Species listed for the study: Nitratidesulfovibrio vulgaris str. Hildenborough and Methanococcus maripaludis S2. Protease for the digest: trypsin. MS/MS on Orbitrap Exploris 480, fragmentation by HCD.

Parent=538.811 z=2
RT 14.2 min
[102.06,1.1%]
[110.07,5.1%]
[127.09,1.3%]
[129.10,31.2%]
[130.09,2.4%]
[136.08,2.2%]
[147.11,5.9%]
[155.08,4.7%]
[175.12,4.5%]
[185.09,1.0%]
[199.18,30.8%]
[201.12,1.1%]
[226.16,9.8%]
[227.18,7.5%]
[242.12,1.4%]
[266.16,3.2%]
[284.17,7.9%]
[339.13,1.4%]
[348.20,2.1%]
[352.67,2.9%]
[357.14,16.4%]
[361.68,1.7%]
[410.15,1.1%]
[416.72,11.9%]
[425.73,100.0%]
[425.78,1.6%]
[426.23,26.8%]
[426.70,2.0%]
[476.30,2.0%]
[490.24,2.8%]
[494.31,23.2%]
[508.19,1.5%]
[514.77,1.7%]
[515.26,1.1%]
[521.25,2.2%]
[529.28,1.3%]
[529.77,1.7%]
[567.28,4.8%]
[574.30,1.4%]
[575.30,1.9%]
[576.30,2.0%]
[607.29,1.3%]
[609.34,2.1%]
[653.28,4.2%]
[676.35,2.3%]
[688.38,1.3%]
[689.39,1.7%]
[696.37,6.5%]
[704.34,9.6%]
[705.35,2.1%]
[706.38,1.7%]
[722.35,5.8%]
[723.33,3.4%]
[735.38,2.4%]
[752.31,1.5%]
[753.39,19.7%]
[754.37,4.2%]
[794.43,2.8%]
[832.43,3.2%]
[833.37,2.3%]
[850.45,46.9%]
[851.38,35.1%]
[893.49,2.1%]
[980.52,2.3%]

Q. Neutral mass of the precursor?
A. 1075.607 Da, found by subtracting 1.00728 from the m/z and multiplying the difference by 2.

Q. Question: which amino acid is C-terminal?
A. Lysine, written K.

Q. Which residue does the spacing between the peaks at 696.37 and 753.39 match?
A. Here the gap is 57.02, a match for glycine (G) with its residue mass of 57.02.

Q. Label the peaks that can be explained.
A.
mz,ion
425.73,y8^2+
850.45,y8
129.10,y1-H2O
199.18,a2
494.31,y4
753.39,y7
357.14,internal PGSD
416.72,y8-H2O^2+
284.17,y2
227.18,b2
696.37,y6
147.11,y1
110.07,immonium H
567.28,internal PGSDPI
155.08,internal PG
832.43,y8-H2O
266.16,y2-H2O
735.38,y7-H2O
130.09,y1-NH3
348.20,internal PIH
609.34,y5
476.30,y4-H2O
242.12,internal PGS
127.09,internal PG-CO

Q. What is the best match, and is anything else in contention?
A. LIPGSDPIHK 0.99

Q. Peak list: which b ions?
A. b2.

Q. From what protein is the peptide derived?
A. ATP-dependent zinc metalloprotease FtsH (ftsH, Q72CK5, Nitratidesulfovibrio vulgaris), residues 425 to 434.

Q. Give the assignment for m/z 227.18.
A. Peak at m/z 227.18, assigned b2: the first 2 residues (LI), charge 1+.